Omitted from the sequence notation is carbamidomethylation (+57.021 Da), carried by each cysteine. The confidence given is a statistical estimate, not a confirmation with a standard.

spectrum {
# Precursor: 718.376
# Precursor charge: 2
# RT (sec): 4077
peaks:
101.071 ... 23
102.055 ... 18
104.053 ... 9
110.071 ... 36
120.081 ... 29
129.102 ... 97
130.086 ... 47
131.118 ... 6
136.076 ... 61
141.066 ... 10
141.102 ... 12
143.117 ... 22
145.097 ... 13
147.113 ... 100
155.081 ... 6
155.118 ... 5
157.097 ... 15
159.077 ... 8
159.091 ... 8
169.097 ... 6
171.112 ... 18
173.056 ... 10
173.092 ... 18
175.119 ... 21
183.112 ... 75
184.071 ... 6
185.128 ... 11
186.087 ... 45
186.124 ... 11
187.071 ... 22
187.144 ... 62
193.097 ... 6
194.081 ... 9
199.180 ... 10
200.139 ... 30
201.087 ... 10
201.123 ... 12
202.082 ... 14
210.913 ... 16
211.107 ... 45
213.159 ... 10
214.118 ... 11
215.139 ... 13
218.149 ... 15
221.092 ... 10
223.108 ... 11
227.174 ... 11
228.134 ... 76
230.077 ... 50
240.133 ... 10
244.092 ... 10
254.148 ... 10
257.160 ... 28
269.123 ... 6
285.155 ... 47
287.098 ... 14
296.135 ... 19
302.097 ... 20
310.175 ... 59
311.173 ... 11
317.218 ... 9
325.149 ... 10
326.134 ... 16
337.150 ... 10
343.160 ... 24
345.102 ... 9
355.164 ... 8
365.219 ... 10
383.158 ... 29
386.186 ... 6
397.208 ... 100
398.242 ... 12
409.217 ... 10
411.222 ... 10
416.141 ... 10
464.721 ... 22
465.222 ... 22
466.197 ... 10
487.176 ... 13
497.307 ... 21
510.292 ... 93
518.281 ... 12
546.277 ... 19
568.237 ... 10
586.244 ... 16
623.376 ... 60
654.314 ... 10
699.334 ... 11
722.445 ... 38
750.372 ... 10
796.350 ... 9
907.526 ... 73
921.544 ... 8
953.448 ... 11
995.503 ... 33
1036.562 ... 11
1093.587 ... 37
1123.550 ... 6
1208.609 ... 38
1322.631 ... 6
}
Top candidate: LNDGEGQVILSYK
How sure: 0.99
Modifications: none | Share of listed intensity explained: 65% | Cleavages seen: 11 of 12 | Observed mass: 1434.737 Da
Fragment assignments: imm. Q at 101.071; imm. E at 102.055; y1-H2O at 129.102; y1-NH3 at 130.086; imm. Y at 136.076; y1 at 147.113; int. GE-CO at 159.077; int. DG at 173.056; int. LS-H2O at 183.112; int. GQ at 186.087; int. GE at 187.071; int. IL-CO at 199.180; a2 at 200.139; int. LS at 201.123; int. ND-CO at 202.082; b2-NH3 at 211.107; int. VI at 213.159; int. IL at 227.174; b2 at 228.134; int. ND at 230.077; int. GEG at 244.092; int. GQV at 285.155; int. NDG at 287.098; int. DGE at 302.097; y2 at 310.175; b3-H2O at 325.149; b3-NH3 at 326.134; b3 at 343.160; b4-NH3 at 383.158; y3 at 397.208; int. GQVI at 398.242; int. NDGE at 416.141; y4 at 510.292; b6-H2O at 568.237; b6 at 586.244; y5 at 623.376; y6 at 722.445; b8-NH3 at 796.350; y8 at 907.526; y9 at 1036.562; y10 at 1093.587; y11 at 1208.609

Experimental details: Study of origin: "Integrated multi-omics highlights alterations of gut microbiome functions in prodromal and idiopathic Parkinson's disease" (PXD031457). Conditions of this sample: organism: human gut metagenome; material: feces. The proteins underwent trypsin digestion. Recorded on Q Exactive HF.